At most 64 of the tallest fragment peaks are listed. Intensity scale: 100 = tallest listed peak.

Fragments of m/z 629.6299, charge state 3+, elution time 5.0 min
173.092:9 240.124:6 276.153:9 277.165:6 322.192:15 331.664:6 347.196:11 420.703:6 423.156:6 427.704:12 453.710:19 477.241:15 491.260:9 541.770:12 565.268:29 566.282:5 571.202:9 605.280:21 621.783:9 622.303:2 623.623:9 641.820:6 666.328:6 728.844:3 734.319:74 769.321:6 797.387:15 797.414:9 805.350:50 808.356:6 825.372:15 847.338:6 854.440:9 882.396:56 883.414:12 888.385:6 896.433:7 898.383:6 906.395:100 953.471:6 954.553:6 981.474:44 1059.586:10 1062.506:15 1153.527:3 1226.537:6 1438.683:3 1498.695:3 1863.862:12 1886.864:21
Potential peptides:
#1 LAHEGGPYGVTAEEEAEK, 0.99
PTMs: none; Molecular formula: C81H123N21O31; Mass error: -0.8 ppm; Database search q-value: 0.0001; Organism: Dicentrarchus labrax; Measured neutral mass: 1885.868 Da; Order taken from the database: L1-H3, E4-G6, E17-K18
Peak assignments:
* 276.153 = y2
* 347.196 = y3
* 605.280 = y5
* 734.319 = y6
* 805.350 = y7
* 906.395 = y8
* 453.710 = y8 2+
* 1062.506 = y10
* 322.192 = b3
* 565.268 = b6
* 331.664 = b7 2+
* 882.396 = b9
* 981.474 = b10
* 541.770 = b11 2+
* 888.385 = y8-H2O
* 623.623 = p-H2O 3+
* 1886.864 = p
* 173.092 = int. TA

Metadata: Material from Dicentrarchus labrax was analysed. Recorded for this sample: run type: pooled QC. The protease here was trypsin. Data acquired on TripleTOF 5600.